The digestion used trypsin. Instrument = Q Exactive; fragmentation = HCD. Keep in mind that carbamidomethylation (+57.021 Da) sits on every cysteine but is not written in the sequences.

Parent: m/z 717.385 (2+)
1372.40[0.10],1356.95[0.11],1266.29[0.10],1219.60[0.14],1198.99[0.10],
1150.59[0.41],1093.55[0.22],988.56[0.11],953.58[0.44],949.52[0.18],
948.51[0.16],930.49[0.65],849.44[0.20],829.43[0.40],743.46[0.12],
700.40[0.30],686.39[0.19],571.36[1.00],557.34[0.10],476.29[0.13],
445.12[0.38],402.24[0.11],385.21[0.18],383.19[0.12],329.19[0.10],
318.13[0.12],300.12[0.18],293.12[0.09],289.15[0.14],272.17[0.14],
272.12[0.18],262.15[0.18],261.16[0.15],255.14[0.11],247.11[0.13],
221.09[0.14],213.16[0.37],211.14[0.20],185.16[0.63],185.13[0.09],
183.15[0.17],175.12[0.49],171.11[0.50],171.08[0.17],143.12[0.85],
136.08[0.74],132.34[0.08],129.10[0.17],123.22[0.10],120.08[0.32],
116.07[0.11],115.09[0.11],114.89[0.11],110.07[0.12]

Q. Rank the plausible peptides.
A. GILGYTEEPLVSR, probability 99%

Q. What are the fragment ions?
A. 175.12 y1 | 262.15 y2 | 571.36 y5 | 700.40 y6 | 829.43 y7 | 930.49 y8 | 1093.55 y9 | 1150.59 y10 | 171.11 b2 | 143.12 a2 | 183.15 int PL-28 | 185.16 int LV-28 | 211.14 int PL | 213.16 int LV | 221.09 int GY | 136.08 immonium Y

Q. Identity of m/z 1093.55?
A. Assignment for m/z 1093.55: y9, i.e. the last 9 residues (YTEEPLVSR), charge 1+.

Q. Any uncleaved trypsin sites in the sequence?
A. No missed sites.

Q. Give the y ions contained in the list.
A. y1, y2, y5, y6, y7, y8, y9 and y10.

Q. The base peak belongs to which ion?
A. The annotation at m/z 571.36 is y5, which stands for the last 5 residues (PLVSR), charge 1+.